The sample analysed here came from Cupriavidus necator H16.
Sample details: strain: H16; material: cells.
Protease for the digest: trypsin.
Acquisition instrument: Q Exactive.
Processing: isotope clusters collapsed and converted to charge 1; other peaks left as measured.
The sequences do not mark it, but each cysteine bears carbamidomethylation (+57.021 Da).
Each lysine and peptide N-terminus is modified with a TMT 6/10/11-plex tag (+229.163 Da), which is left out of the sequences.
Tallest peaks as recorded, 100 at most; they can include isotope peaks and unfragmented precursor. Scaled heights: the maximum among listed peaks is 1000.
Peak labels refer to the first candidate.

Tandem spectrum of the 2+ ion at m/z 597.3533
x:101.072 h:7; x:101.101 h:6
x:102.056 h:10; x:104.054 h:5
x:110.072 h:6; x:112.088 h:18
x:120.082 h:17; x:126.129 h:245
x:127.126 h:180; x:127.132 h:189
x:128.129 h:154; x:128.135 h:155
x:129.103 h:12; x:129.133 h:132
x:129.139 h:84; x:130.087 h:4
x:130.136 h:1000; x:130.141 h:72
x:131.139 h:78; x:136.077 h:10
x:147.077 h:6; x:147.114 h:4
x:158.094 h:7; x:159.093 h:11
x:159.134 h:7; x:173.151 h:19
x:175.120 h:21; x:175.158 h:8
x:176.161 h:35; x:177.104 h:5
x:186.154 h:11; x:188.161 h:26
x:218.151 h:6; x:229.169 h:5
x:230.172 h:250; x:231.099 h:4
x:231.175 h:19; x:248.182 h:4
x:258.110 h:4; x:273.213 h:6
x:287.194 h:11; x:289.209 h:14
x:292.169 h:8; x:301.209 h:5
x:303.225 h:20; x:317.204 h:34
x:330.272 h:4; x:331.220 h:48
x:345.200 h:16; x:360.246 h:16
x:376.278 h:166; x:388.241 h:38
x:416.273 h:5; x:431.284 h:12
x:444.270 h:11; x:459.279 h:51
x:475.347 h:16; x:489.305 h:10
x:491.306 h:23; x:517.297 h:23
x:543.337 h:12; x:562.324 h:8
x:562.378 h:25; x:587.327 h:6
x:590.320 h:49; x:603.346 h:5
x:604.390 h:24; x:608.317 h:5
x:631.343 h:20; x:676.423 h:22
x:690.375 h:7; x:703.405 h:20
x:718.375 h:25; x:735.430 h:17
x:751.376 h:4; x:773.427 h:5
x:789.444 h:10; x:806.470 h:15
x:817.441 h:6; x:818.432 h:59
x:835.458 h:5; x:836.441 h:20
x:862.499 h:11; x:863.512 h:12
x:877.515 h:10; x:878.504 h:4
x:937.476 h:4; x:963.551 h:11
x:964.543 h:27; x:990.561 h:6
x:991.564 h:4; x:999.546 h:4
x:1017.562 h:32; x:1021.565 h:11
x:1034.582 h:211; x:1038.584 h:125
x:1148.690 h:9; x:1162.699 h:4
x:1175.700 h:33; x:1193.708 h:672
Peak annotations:
m/z 376.28: y1+
m/z 491.31: y2+
m/z 604.39: y3+
m/z 735.43: y4+
m/z 806.47: y5+
m/z 877.52: y6+
m/z 317.20: b1+
m/z 388.24: b2+
m/z 459.28: b3+
m/z 590.32: b4+
m/z 703.41: b5+
m/z 818.43: b6+
m/z 789.44: y5-NH3+
m/z 289.21: a1+
m/z 360.25: a2+
m/z 431.28: a3+
m/z 562.32: a4+
m/z 1193.71: parent+
m/z 104.05: imm. M
m/z 230.17: cleaved tag
m/z 126.13: reporter
m/z 127.13: reporter
m/z 127.13: reporter
m/z 128.13: reporter
m/z 128.14: reporter
m/z 129.13: reporter
m/z 129.14: reporter
m/z 130.14: reporter
m/z 130.14: reporter
m/z 131.14: reporter
m/z 231.18: cleaved tag iso1
Proposed peptides: {"SAAMLDK": "99%"}
Chemical formula: C46[13C]8H94N10[15N]2O15S | Calculated monoisotopic mass: 1192.6891 Da | Precursor mass error: +2.4 ppm | Share of listed intensity explained: 77% | Cleavages seen: 6 of 6 | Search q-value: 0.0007 | Order not fixed by the main ion series: none